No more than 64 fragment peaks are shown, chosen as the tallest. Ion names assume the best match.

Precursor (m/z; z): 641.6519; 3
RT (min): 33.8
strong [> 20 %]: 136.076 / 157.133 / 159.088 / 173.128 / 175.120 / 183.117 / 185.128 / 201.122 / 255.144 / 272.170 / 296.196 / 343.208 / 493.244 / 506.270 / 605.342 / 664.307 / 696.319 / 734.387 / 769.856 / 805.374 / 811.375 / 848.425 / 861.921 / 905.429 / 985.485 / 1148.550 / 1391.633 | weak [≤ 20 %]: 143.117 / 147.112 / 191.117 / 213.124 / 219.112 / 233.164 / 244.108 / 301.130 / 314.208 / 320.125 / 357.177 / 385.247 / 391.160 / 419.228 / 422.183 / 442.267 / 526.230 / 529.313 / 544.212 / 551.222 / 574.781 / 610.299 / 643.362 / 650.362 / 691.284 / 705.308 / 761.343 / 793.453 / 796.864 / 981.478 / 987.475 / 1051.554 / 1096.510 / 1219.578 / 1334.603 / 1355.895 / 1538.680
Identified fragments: {"175.120": "y(1) +R", "272.170": "y(2) +P", "343.208": "y(3) +A", "506.270": "y(4) +Y", "605.342": "y(5) +V", "734.387": "y(6) +E", "848.425": "y(7) +N", "985.485": "y(8) +H", "493.244": "y(8)(2+)", "1148.550": "y(9) +Y", "574.781": "y(9)(2+)", "1219.578": "y(10) +A", "610.299": "y(10)(2+)", "1334.603": "y(11) +D", "1391.633": "y(12) +G", "696.319": "y(12)(2+)", "1538.680": "y(13) +F", "769.856": "y(13)(2+)", "805.374": "y(14)(2+) +A", "861.921": "y(15)(2+) +L", "905.429": "y(16)(2+) +S", "201.122": "b(2) +IS", "314.208": "b(3) +L", "385.247": "b(4) +A", "255.144": "y(2)-NH3", "761.343": "y(13)-NH3(2+)", "796.864": "y(14)-NH3(2+)", "296.196": "b(3)-H2O", "173.128": "a(2)", "157.133": "internal-LA-CO", "185.128": "internal-LA", "191.117": "internal-AF-CO", "219.112": "internal-AF", "301.130": "internal-YH", "320.125": "internal-FGD", "391.160": "internal-AFGD", "419.228": "internal-SLAF", "544.212": "internal-YHNE", "136.076": "Y immonium"}
Peptide: ISLAFGDAYHNEVYAPR, probability 99%
Elemental formula: C88H127N23O26
Monoisotopic mass: 1921.9323 Da
Mass error: +0.8 ppm
Share of listed intensity explained: 82%
Bond coverage: 16 of 16
Neutral mass: 1921.934 Da
Residues whose order the peaks leave open: none

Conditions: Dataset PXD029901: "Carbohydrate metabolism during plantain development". This sample is of Musa AAB Group origin. Fruit pulp proteomes of two plantain banana cultivars were followed from bunch emergence to maturity to study starch and sugar synthesis and breakdown. Five plants per cultivar were sampled repeatedly, one fruit per plant, at successive weeks after bunch emergence (6 to 12 weeks analysed by proteomics), combined with metabolite quantification and flux modelling. Recorded for this sample: material: fruit pulp; extract: phenol extraction, ammonium acetate precipitation, tryptic digest. Proteins were digested with trypsin. The peptides were measured on Q Exactive.